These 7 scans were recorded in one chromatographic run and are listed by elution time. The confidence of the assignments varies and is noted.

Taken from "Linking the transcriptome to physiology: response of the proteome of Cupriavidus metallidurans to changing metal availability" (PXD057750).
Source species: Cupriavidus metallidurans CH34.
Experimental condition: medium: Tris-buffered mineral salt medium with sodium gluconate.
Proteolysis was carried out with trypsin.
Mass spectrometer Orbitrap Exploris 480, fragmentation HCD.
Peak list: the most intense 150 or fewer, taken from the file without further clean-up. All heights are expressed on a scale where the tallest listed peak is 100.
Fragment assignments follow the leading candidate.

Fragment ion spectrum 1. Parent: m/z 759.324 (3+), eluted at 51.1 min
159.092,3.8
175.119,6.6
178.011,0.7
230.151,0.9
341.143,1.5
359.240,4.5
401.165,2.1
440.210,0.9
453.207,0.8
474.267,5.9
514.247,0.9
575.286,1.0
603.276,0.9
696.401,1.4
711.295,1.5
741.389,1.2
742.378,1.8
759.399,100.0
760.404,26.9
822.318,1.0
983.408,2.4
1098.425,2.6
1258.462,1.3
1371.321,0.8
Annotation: 175.119 y1 +R; 453.207 y3 +YD; 711.295 y5 +EE; 983.408 y8 +GSQ; 1098.425 y9 +D; 1258.462 y10 +C(+57.02); 230.151 b2 +TK; 822.318 y6-NH3; 341.143 int. PDQ; 440.210 int. PDQV; 603.276 int. PDQVY; 159.092 W immonium
Match: TKPDQVYWC(+57.02)DGSQEEYDR
Match confidence: 0.90
Chemical formula: C97H138N26O36S; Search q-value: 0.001; From protein: Phosphoenolpyruvate carboxykinase [GTP] (pckG, Q1LHC7); Residues: 34-51; Observed mass: 2274.950 Da

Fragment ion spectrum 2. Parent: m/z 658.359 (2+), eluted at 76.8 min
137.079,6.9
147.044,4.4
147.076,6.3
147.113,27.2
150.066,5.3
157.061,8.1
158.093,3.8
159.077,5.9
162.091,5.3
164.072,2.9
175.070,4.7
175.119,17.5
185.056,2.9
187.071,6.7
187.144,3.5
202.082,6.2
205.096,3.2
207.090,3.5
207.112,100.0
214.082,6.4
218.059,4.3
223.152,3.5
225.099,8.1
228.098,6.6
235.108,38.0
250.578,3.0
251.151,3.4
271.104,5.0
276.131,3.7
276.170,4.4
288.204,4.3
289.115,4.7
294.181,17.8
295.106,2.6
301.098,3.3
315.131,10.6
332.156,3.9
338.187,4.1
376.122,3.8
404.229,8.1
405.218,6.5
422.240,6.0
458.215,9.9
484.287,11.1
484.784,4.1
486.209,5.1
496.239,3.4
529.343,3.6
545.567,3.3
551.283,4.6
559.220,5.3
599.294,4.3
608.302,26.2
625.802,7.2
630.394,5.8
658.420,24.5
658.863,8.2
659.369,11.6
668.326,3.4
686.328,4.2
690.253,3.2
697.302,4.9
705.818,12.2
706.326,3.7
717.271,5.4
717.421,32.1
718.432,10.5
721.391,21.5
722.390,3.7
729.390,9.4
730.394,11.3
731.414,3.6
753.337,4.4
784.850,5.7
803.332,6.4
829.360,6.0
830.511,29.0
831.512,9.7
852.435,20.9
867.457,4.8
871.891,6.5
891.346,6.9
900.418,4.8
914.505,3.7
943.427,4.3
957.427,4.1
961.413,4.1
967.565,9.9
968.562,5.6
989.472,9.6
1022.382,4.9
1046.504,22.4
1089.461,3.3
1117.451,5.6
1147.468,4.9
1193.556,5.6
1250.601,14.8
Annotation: 175.119 y1 +R; 529.343 y4 +LIQ; 630.394 y5 +T; 717.421 y6 +S; 830.511 y7 +L; 967.565 y8 +H; 484.287 y8++; 486.209 b5; 599.294 b6 +L; 686.328 b7 +S; 158.093 y1-NH3; 458.215 a5; 484.784 y8++ isotope; 831.512 y7 isotope; 968.562 y8 isotope
Match: GGFSHLSTLIQR
Match confidence: 0.98
Chemical formula: C58H94N18O17; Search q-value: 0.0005; From protein: Sulfur/thiosulfate oxidation protein SoxB (soxB, Q1LHT7); Residues: 116-127; Observed mass: 1314.703 Da

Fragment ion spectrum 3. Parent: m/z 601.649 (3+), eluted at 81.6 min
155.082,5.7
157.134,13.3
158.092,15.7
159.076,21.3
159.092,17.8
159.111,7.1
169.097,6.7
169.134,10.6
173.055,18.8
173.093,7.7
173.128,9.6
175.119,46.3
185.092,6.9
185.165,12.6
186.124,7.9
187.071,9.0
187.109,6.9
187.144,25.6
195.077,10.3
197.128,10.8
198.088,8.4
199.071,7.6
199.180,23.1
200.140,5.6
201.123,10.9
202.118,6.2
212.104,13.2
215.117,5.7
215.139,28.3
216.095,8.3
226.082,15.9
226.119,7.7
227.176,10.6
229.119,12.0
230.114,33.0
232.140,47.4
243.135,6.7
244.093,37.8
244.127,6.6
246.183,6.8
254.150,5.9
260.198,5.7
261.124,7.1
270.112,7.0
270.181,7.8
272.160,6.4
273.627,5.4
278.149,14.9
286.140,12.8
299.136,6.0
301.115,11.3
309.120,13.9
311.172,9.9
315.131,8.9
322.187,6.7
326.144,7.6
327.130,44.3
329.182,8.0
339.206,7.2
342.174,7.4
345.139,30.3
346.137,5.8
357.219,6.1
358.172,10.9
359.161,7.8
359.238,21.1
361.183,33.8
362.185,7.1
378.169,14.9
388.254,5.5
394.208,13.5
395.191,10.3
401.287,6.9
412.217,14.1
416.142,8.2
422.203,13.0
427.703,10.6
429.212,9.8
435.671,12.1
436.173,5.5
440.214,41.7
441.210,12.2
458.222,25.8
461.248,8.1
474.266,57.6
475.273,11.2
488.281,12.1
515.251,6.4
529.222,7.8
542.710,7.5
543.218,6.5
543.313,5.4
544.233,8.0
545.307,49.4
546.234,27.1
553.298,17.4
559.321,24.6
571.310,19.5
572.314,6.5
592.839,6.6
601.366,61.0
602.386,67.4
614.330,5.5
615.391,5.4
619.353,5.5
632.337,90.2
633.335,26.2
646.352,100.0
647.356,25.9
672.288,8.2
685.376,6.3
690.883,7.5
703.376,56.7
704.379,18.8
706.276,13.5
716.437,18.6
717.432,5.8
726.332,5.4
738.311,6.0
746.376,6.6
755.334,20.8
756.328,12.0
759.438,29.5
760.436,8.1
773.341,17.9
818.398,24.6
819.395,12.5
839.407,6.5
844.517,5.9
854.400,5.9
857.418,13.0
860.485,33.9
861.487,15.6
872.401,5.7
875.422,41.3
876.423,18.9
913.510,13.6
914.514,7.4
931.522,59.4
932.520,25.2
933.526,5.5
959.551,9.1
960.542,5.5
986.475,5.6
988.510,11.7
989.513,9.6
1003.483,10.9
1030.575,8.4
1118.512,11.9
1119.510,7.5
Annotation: 175.119 y1 +R; 359.238 y3 +AL; 488.281 y4 +E; 559.321 y5 +A; 646.352 y6 +S; 759.438 y7 +I; 860.485 y8 +T; 931.522 y9 +A; 1030.575 y10 +V; 230.114 b2 +TQ; 358.172 b3 +Q; 429.212 b4 +A; 544.233 b5 +N(+0.98); 672.288 b6 +Q; 773.341 b7 +T; 872.401 b8 +V; 158.092 y1-NH3; 913.510 y9-H2O; 212.104 b2-H2O; 755.334 b7-H2O; 756.328 b7-NH3; 854.400 b8-H2O; 202.118 a2; 254.150 int. TVA-H2O; 272.160 int. TVA; 311.172 int. QTV-H2O; 315.131 int. QAN(+0.98); 327.130 int. N(+0.98)QT-H2O; 329.182 int. QTV; 345.139 int. N(+0.98)QT; 647.356 y6 isotope; 760.436 y7 isotope; 861.487 y8 isotope; 914.514 y9-H2O isotope; 932.520 y9 isotope; 933.526 y9 2nd isotope
Match: TQQAN(+0.98)QTVATISAEALR
Match confidence: 0.95
Chemical formula: C74H127N23O29; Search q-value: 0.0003; From protein: Biotin synthase (bioB, Q1LS73); Residues: 2-18; Observed mass: 1801.925 Da

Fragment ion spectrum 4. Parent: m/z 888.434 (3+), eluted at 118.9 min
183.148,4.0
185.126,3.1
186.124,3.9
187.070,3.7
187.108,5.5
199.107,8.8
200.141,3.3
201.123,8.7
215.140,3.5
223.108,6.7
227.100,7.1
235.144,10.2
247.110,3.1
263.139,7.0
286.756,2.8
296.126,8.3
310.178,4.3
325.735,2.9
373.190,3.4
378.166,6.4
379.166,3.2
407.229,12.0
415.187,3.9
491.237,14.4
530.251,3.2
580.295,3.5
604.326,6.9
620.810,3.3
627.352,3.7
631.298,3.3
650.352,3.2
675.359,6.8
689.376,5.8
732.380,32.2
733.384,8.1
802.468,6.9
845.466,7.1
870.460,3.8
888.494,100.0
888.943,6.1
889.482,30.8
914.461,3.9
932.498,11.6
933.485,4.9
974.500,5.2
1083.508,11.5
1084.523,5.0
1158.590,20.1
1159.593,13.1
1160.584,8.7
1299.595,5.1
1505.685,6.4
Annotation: 491.237 y5; 604.326 y6 +I; 675.359 y7 +A; 732.380 y8 +G; 845.466 y9 +L; 932.498 y10 +S; 1158.590 y12 +PE; 689.376 b5; 802.468 b6 +L; 974.500 b8 +GD; 1505.685 b13; 263.139 b4-NH3++; 187.070 int. GE; 199.107 int. EP-CO; 201.123 int. SL; 227.100 int. EP; 373.190 int. AIGM; 733.384 y8 isotope; 1159.593 y12 isotope
Match: K(+57.02)VWAFLGDGETDEPESLGAIGMAGR
Match confidence: 0.35
Observed mass: 2662.280 Da

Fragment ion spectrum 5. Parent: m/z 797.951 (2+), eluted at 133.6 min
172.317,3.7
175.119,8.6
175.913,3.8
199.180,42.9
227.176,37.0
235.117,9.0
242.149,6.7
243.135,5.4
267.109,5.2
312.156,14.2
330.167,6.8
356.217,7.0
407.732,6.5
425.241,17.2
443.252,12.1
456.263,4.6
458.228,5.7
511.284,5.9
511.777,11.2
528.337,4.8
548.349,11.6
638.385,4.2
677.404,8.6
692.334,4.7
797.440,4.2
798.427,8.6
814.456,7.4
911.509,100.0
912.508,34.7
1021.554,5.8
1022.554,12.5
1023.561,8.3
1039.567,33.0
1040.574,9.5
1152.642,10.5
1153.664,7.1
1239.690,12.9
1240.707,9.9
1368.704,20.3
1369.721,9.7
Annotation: 175.119 y1 +R; 548.349 y4 +LLF; 677.404 y5 +E; 814.456 y6 +H; 407.732 y6++; 911.509 y7 +P; 456.263 y7++; 1039.567 y8 +Q; 1152.642 y9 +I; 1239.690 y10 +S; 1368.704 y11 +E; 227.176 b2 +LL; 356.217 b3 +E; 443.252 b4 +S; 1021.554 y8-H2O; 1022.554 y8-NH3; 511.284 y8-H2O++; 511.777 y8-NH3++; 425.241 b4-H2O; 199.180 a2; 235.117 int. PH; 242.149 int. IQ; 243.135 int. LE; 267.109 int. HE; 312.156 int. LES-H2O; 330.167 int. LES; 458.228 int. ESIQ; 912.508 y7 isotope; 1023.561 y8-NH3 isotope; 1040.574 y8 isotope
Match: LLESIQPHELLFR
Match confidence: 0.99
Chemical formula: C74H119N19O20; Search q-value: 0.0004; From protein: Aminotransferase (asdA, Q1LLW3); Residues: 461-473; Observed mass: 1593.887 Da

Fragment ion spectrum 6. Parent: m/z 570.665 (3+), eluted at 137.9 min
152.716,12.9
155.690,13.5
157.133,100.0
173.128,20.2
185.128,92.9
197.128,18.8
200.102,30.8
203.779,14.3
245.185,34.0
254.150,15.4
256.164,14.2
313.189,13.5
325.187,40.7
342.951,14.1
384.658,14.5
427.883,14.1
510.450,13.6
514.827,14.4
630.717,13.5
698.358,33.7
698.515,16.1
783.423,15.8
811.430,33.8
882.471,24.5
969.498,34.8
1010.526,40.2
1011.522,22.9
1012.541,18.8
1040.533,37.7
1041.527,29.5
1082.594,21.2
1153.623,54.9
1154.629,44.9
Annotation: 245.185 y2 +LL; 185.128 b2 +AL; 256.164 b3 +A; 1040.533 b10; 1153.623 b11 +L; 325.187 b4-H2O; 157.133 a2; 1012.541 a10; 200.102 int. AQ; 313.189 int. IAQ; 1154.629 b11 isotope
Match: ALASIPSRDELIAQLL
Match confidence: 0.90
Chemical formula: C76H132N20O24; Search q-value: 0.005; From protein: Large ribosomal subunit protein uL10 (rplJ, Q1LI18); Residues: 124-139; Observed mass: 1708.973 Da

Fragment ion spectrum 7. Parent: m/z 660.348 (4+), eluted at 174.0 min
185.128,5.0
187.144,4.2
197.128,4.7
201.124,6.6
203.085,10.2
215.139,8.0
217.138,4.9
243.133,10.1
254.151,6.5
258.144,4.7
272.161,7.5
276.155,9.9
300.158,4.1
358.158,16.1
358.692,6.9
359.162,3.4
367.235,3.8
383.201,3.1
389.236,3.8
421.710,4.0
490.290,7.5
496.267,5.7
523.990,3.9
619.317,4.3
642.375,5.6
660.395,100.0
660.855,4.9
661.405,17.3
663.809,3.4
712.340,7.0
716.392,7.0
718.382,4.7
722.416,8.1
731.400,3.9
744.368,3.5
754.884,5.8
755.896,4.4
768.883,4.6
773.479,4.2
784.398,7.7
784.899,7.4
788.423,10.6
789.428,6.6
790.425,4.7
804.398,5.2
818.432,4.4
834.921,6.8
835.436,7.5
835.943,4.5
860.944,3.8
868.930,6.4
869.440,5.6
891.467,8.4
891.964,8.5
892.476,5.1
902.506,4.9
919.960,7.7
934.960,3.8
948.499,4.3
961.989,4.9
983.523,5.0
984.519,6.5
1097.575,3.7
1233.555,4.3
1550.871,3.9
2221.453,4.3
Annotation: 276.155 y2 +EK; 389.236 y3 +L; 490.290 y4 +T; 773.479 y7 +IGL; 902.506 y8 +E; 784.398 y15++; 834.921 y16++ +T; 891.467 y17++ +L; 983.523 y19++ +AI; 1097.575 y21++ +DI; 203.085 b2 +AM; 744.368 b7; 258.144 y2-H2O; 642.375 y6-H2O; 718.382 y13-H2O++; 254.151 int. LTG-H2O; 272.161 int. LTG; 358.158 int. LED; 359.162 int. LED isotope; 784.899 y15++ isotope; 891.964 y17++ isotope
Match: AMLEDIAILTGGTVIAEEIGLTLEK + a potassium ion in place of a proton (+37.956 Da) (site open)
Match confidence: 0.90
From protein: Chaperonin GroEL (groEL, Q1LQS4); Residues: 287-311; Observed mass: 2637.363 Da